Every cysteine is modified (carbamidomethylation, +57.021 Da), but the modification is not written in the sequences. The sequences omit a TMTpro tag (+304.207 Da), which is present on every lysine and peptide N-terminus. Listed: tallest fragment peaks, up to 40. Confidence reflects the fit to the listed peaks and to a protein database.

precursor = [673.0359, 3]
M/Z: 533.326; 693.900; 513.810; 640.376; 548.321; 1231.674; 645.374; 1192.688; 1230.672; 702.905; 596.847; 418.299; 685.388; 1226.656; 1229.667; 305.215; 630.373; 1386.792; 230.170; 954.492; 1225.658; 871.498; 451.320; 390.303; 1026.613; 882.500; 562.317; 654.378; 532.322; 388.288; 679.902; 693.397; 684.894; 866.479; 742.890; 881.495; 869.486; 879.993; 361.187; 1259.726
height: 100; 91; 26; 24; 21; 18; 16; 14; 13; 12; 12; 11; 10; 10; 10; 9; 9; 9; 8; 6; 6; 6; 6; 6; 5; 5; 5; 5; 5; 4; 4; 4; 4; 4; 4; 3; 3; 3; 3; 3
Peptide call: LDPPPS[Phospho]PHANRK
Match probability: 99%
Could also be: none in contention
Modifications: phosphorylation on S6; Elemental formula: C74[13C]14H144N21[15N]4O26P; Precursor error: +2.8 ppm; Matched intensity: 70%; Bonds covered: 5 of 11; From protein: Arf-GAP with GTPase, ANK repeat and PH domain-containing protein 1 (AGAP1, Q9UPQ3); Position in protein: 516-527; Protein's organism: Homo sapiens; Measured neutral mass: 2016.086 Da; Order taken from the database: P4-S6, P7-R11
Interpreted peaks: y1 at 451.320; y6 at 1026.613; y6^2 at 513.810; y10^2 at 742.890; b1 at 418.299; b2 at 533.326; b3 at 630.373; y7-98^2 at 548.321; y8-98 at 1192.688; y8-98^2 at 596.847; y9-98^2 at 645.374; y10-98 at 1386.792; y10-98^2 at 693.900; a1 at 390.303; prec-98^3 at 640.376; whole tag at 305.215

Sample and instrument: This one is from Homo sapiens. Recorded for this sample: strain: HEC-50B; material: cells; time: 12 days culture; extract: phosphopeptides (Fe-NTA enrichment); mixed conditions: wild type and MAPK14 knockout, 2D monolayer and 3D spheroid; fraction: 3. Digestion enzyme: trypsin. Tandem mass spectra were obtained on Orbitrap Exploris 480 by means of HCD fragmentation.